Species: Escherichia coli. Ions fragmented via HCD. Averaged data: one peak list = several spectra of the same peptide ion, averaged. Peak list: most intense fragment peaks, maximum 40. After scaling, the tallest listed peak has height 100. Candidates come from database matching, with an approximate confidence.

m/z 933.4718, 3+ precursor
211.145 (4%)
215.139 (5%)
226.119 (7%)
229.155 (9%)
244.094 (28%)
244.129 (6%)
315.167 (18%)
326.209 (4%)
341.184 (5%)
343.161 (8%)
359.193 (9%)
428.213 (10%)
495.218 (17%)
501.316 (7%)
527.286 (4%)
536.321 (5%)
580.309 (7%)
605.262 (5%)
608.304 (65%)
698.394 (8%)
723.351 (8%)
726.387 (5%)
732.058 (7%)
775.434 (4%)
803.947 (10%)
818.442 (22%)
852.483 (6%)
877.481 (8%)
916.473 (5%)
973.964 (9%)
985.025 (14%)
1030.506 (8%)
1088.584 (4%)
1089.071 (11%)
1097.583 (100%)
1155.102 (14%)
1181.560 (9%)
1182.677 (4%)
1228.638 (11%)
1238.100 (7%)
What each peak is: 501.316 y4, 775.434 y13(2+), 803.947 y14(2+) +G, 877.481 y15(2+) +F, 985.025 y17(2+) +TN, 1097.583 y19(2+) +PQ, 1155.102 y20(2+) +D, 1228.638 y21(2+) +F, 244.094 b3 +AGD, 343.161 b4 +V, 605.262 b6 +FD, 1088.584 y19-H2O(2+), 1089.071 y19-NH3(2+), 315.167 a4, 211.145 PL internal, 226.119 PQ internal
Call: AGDVFDPQTNFGPLVSFPHRDNVLR (prob. 0.90)
Monoisotopic mass: 2797.3936 Da
Bond coverage: 9 of 24
Source protein: Betaine aldehyde dehydrogenase (betB, P17445)